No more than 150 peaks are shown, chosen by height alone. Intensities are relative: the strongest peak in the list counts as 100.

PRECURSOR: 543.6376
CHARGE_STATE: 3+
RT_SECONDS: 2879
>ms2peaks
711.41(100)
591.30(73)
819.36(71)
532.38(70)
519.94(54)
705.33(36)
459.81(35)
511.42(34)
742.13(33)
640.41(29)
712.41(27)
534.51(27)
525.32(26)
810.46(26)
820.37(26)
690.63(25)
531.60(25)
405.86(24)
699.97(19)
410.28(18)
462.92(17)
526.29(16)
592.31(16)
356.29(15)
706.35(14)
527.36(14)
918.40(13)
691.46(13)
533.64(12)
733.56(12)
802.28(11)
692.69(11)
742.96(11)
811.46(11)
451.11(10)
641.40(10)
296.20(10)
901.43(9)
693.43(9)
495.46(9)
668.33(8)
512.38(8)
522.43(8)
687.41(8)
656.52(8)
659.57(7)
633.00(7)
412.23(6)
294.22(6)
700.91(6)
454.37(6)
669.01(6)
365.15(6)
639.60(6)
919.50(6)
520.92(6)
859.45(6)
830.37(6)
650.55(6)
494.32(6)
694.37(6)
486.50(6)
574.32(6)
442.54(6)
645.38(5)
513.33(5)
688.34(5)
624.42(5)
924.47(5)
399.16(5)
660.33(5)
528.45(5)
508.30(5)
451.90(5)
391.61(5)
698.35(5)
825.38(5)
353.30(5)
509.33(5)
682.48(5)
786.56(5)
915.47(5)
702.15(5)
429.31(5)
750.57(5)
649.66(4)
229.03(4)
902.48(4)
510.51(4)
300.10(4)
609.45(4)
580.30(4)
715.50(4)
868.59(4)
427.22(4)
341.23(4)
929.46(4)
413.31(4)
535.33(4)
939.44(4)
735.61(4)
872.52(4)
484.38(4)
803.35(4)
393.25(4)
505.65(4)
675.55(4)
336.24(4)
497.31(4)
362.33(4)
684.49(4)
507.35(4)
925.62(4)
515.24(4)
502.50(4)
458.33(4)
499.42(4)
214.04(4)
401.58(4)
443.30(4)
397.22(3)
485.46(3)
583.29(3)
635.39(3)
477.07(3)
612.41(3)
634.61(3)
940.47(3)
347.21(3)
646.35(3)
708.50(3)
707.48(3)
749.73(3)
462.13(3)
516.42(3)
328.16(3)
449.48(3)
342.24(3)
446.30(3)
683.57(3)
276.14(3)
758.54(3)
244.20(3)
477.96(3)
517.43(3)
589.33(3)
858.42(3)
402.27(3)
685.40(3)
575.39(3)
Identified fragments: y2 at 294.22; y5++ at 296.20; b3 at 341.23; b7++ at 356.29; y3 at 365.15; b8++ at 405.86; y7++ at 410.28; b4 at 412.23; y8++ at 459.81; b9++ at 462.92; y4 at 494.32; y9++ at 495.46; b10++ at 519.94; y5 at 591.30; y5 M+1 at 592.31; b6 at 640.41; b6 M+1 at 641.40; b13++ at 668.33; b7-H2O at 693.43; y6 at 705.33; y6 M+1 at 706.35; b7 at 711.41; b7 M+1 at 712.41; b14++ at 742.13; b8 at 810.46; b8 M+1 at 811.46; y7 at 819.36; y7 M+1 at 820.37; y8-NH3 at 901.43; y8-NH3 M+1 at 902.48; y8 at 918.40; y8 M+1 at 919.50
Suggested sequence: KVLADLAVNNPEAFK
Reliability: 0.99
Theoretical neutral mass: 1627.8934 Da
Matched intensity: 48%
Cleavages seen: 11 of 14
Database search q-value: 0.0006

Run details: Digested with trypsin. Which instrument and fragmentation? LTQ Orbitrap Velos and CID. Low-resolution MS/MS; allow 0.5 m/z on fragment masses.